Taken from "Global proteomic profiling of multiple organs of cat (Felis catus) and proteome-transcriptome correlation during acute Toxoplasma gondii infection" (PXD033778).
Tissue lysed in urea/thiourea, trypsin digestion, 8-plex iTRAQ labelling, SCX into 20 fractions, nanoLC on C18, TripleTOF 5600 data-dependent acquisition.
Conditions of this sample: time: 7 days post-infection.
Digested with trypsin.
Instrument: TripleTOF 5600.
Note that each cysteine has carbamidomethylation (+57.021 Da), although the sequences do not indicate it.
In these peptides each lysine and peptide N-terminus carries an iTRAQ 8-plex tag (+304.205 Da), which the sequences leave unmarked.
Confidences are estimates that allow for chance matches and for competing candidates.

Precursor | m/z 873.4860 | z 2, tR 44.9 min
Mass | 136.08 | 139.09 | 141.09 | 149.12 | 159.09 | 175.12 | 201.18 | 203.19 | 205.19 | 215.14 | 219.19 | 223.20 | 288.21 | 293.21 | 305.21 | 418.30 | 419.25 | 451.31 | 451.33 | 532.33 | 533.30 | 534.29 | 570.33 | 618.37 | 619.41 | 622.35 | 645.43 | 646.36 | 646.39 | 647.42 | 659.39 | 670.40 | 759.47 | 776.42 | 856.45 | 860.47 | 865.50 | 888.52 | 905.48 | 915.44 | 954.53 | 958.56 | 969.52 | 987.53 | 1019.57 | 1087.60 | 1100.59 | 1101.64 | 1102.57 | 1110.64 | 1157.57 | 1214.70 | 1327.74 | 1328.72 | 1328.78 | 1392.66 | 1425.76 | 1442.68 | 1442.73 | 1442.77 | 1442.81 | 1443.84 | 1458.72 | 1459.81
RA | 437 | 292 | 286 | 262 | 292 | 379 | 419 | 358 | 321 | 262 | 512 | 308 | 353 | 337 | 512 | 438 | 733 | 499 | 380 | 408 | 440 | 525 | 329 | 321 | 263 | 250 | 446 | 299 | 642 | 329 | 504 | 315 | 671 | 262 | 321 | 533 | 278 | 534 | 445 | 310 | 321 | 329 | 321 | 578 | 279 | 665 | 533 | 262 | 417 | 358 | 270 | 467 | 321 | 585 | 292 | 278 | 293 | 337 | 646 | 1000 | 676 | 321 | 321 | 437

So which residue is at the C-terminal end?
Arginine, symbol R.

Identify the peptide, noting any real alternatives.
NNLLQAELEELR
Chance of being right: 99%

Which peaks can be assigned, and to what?
  175.12 y1
  305.21 cleaved tag
  419.25 b1
  533.30 b2
  646.39 b3
  659.39 y5
  759.47 b4
  958.56 b6
  1087.60 b7
  1100.59 y9
  1327.74 y11